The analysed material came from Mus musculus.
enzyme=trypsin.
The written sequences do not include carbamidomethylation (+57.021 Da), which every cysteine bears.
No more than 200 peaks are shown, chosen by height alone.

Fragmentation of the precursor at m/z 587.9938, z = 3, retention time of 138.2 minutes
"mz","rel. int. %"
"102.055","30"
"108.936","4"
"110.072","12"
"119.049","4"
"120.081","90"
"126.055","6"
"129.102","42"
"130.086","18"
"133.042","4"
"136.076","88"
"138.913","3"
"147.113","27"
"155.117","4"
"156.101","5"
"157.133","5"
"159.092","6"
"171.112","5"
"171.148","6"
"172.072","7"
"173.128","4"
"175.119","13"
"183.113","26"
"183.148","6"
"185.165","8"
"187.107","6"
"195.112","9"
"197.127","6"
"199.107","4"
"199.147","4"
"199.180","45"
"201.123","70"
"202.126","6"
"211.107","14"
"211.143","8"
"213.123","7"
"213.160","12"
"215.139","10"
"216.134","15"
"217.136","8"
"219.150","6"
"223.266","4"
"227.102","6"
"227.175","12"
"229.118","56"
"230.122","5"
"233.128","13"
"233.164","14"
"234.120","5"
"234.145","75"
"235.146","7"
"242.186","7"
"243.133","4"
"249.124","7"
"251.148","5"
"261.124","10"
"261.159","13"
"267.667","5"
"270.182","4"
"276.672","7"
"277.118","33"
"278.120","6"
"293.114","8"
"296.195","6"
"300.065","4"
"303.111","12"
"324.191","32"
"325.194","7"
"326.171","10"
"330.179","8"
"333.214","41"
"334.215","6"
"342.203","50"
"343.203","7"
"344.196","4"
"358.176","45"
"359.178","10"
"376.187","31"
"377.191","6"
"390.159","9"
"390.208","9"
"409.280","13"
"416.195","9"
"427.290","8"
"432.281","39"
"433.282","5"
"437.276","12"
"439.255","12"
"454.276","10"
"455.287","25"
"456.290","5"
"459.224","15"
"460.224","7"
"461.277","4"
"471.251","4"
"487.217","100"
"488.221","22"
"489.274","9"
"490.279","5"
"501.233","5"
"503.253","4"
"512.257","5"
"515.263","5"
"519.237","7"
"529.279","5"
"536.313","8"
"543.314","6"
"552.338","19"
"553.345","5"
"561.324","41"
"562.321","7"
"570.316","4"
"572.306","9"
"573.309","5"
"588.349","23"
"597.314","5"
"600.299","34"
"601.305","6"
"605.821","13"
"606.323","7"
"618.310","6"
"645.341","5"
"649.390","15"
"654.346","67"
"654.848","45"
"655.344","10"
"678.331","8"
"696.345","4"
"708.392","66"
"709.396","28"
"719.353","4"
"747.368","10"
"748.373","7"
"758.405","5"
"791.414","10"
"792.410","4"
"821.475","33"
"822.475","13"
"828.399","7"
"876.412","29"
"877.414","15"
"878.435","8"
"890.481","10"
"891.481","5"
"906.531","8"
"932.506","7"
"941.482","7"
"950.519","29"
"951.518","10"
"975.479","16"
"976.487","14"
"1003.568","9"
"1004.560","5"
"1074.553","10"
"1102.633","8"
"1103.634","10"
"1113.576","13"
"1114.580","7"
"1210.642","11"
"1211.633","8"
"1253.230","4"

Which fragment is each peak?
147.11 [y1+] | 234.15 [y2+] | 333.21 [y3+] | 432.28 [y4+] | 561.32 [y5+] | 708.39 [y6+] | 821.48 [y7+] | 950.52 [y8+] | 1113.58 [y9+] | 1210.64 [y10+] | 605.82 [y10++] | 654.35 [y11++] | 229.12 [b2+] | 342.20 [b3+] | 455.29 [b4+] | 552.34 [b5+] | 649.39 [b6+] | 129.10 [y1-H2O+] | 130.09 [y1-NH3+] | 216.13 [y2-H2O+] | 543.31 [y5-H2O+] | 932.51 [y8-H2O+] | 597.31 [y10-NH3++] | 645.34 [y11-H2O++] | 211.11 [b2-H2O+] | 324.19 [b3-H2O+] | 437.28 [b4-H2O+] | 102.06 [a1+] | 201.12 [a2+] | 427.29 [a4+] | 183.15 [internal-IP-CO] | 185.17 [internal-VL-CO] | 187.11 [internal-VS] | 195.11 [internal-PP] | 199.18 [internal-LI-CO] | 211.14 [internal-IP] | 213.16 [internal-VL] | 215.14 [internal-EL-CO] | 227.18 [internal-LI] | 233.13 [internal-PY-CO] | 233.16 [internal-LF-CO] | 243.13 [internal-EL] | 249.12 [internal-FE-CO] | 261.12 [internal-PY] | 261.16 [internal-LF] | 277.12 [internal-FE] | 293.11 [internal-YE] | 358.18 [internal-PPY] | 376.19 [internal-FEV] | 487.22 [internal-PPYE] | 489.27 [internal-LFEV] | 503.25 [internal-PYEL] | 600.30 [internal-PPYEL] | 747.37 [internal-PPYELF] | 120.08 [imm F] | 136.08 [imm Y] | 202.13 [a2+ 13C] | 230.12 [b2+ 13C] | 235.15 [y2+ 13C] | 278.12 [internal-FE 13C] | 325.19 [b3-H2O+ 13C] | 334.22 [y3+ 13C] | 343.20 [b3+ 13C] | 359.18 [internal-PPY 13C] | 377.19 [internal-FEV 13C] | 433.28 [y4+ 13C] | 456.29 [b4+ 13C] | 488.22 [internal-PPYE 13C] | 490.28 [internal-LFEV 13C] | 553.35 [b5+ 13C] | 601.31 [internal-PPYEL 13C] | 606.32 [y10++ 13C] | 654.85 [y11++ 13C] | 655.34 [y11++ 13C2] | 709.40 [y6+ 13C] | 748.37 [internal-PPYELF 13C] | 822.48 [y7+ 13C] | 951.52 [y8+ 13C] | 1114.58 [y9+ 13C]

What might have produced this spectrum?
#1 EVLIPPYELFEVVSK, confident

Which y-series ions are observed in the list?
y1, y2, y3, y4, y5, y6, y7, y8, y9, y10 and y11.

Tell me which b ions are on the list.
b2, b3, b4, b5 and b6.

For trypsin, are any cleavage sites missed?
The peptide contains none.